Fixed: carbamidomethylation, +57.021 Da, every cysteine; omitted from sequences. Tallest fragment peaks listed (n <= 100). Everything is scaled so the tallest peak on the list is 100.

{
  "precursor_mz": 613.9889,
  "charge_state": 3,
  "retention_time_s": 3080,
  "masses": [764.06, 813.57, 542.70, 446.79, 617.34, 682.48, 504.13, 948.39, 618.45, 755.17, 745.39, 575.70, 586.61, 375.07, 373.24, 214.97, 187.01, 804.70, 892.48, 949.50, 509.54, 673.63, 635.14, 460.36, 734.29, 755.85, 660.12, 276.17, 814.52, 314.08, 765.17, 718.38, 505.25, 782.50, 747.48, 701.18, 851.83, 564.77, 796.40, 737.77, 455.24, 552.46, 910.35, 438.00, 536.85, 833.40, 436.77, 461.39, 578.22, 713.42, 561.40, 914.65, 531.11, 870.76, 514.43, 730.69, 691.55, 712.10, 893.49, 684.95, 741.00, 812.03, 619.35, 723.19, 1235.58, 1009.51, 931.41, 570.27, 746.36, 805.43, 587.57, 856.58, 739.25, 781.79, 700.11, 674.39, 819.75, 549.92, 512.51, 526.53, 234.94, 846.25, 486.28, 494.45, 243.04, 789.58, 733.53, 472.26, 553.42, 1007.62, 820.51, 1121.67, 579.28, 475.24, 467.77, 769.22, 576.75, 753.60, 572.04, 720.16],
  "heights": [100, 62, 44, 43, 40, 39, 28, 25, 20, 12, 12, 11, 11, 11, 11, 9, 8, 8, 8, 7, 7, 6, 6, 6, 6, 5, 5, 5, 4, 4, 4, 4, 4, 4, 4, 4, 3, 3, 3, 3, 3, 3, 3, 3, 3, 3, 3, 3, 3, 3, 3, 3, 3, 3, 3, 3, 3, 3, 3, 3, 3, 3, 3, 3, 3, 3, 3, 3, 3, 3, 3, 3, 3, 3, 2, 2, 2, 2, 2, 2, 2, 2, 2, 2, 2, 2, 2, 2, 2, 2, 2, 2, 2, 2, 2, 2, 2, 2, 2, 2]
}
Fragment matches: y3 +LSR 375.07 | y5 +LE 617.34 | y6 +K 745.39 | y6^2+ 373.24 | y7 +F 892.48 | y7^2+ 446.79 | y10 +NND 1235.58 | y11^2+ +K 682.48 | y12^2+ +Y 764.06 | y13^2+ +V 813.57 | y13^3+ 542.70 | y14^3+ +V 575.70 | b2 +DV 214.97 | b3 +V 314.08 | b8 948.39 | a2 187.01 | y4 or y8^2+ 504.13 | y12-H2O^2+ or y12-NH3^2+ 755.17 | y13-H2O^2+ or y13-NH3^2+ 804.70 | y6 isotope 746.36 | y7 isotope 893.49 | b8 isotope 949.50
Match: DVVYKNNDFKLELSR
Confidence: confident
Not ruled out: n/a
PTMs: none; Chemical formula: C82H130N22O26; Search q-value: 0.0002; Observed mass: 1838.945 Da; Stretches of unproven order: N6-D8, L11-E12, L13-R15

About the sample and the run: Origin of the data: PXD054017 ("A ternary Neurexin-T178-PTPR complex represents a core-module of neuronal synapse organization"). Species listed for the study: Mus musculus and Rattus norvegicus. Experimental condition: material: brain membrane fraction; treatment: affinity purification with anti-NRX1-3; method: Orbitrap Elite, CID top10. The digest was prepared with trypsin. Note that fragmentation was by CID. Fragment tolerance: 0.5 m/z.